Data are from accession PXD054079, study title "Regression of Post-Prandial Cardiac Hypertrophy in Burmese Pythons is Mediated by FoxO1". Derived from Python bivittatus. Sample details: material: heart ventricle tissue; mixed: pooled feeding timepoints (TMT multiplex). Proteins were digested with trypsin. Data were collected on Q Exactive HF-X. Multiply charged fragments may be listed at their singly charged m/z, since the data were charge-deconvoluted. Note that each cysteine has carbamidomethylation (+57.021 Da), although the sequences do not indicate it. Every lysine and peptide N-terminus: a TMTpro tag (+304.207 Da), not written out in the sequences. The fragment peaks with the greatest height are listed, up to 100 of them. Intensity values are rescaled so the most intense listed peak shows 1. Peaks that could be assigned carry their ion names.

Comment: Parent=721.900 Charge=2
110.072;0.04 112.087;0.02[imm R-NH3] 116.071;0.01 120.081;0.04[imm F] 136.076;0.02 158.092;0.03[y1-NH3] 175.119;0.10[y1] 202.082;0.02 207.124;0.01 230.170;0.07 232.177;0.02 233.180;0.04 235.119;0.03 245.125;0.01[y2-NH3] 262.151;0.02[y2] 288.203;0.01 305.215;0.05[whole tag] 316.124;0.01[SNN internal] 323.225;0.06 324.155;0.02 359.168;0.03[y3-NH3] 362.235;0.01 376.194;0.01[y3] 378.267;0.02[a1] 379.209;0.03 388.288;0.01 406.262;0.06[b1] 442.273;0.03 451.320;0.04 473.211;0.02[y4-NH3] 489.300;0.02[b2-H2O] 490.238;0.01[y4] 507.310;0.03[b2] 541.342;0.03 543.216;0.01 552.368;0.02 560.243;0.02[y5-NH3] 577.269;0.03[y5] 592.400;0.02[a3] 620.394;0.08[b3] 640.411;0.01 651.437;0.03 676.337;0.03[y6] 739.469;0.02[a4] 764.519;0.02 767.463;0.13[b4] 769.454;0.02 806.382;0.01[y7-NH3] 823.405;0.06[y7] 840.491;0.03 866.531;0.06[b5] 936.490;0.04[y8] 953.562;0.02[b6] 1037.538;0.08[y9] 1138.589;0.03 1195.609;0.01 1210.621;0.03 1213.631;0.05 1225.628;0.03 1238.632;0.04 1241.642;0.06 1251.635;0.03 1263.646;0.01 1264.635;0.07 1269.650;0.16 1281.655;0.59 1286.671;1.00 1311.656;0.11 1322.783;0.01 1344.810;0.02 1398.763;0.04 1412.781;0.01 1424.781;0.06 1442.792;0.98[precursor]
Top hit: TTLFVSNNSR
Certainty: very strong
Share of listed intensity explained: 41% | From protein: Chronophin (SH3BP1, A0A9F5IHP8) | Position in protein: 757-766 | Neutral mass: 1441.785 Da